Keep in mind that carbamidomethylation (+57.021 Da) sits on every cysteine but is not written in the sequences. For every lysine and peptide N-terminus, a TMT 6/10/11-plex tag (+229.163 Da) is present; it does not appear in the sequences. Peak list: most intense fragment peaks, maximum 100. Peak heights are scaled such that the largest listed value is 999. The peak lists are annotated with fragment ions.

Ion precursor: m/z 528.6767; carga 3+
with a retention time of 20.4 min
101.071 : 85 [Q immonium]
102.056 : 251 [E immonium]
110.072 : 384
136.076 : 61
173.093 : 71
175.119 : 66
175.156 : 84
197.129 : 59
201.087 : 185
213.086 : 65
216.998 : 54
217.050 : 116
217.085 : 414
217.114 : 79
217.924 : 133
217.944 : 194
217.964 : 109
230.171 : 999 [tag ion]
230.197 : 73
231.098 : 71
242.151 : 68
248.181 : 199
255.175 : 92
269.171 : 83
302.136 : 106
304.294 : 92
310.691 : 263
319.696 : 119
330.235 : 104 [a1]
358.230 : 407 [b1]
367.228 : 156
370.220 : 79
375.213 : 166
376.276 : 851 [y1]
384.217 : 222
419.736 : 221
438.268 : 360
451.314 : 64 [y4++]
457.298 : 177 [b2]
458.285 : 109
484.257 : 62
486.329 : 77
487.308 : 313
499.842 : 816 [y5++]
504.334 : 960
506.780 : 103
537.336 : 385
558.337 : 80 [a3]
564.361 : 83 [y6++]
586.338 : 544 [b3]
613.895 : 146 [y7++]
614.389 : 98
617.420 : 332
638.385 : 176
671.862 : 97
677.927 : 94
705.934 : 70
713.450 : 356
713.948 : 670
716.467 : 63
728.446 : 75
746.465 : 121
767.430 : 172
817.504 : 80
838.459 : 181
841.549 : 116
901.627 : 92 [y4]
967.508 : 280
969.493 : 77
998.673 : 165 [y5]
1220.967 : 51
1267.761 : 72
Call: QVEPPAKK [0.95]
Mods: only the fixed ones
Theoretical neutral mass: 1583.0015 Da
Precursor error: +4.3 ppm
Backbone bonds with an ion: 5 of 7
Precursor neutral mass: 1583.008 Da

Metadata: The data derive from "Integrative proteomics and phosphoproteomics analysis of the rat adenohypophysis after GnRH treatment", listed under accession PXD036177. Sample: Rattus norvegicus. Conditions of this sample: material: adenohypophysis; multiplexed conditions: negative control and GnRH (gonadorelin) treated. The enzyme used for digestion was trypsin. Measured on Q Exactive HF (HCD).